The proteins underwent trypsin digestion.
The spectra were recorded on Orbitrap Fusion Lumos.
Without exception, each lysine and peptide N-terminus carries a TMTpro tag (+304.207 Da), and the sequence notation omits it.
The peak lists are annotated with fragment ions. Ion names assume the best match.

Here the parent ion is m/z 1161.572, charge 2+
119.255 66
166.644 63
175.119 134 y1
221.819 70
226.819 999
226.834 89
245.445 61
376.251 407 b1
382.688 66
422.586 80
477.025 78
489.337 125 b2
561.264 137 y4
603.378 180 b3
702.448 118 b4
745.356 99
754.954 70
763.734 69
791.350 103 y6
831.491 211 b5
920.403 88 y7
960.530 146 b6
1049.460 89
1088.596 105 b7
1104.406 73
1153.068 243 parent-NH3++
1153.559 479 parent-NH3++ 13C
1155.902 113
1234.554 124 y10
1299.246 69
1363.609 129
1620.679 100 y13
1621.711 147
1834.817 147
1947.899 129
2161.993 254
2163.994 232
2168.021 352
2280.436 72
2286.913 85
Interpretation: ALNVEEQSVQETEQEER
ID confidence: 99%
Monoisotopic mass: 2321.1308 Da
Intensity explained: 42%
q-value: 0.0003
Residues the ladder does not order: S8-Q10, T12-E13, Q14-E16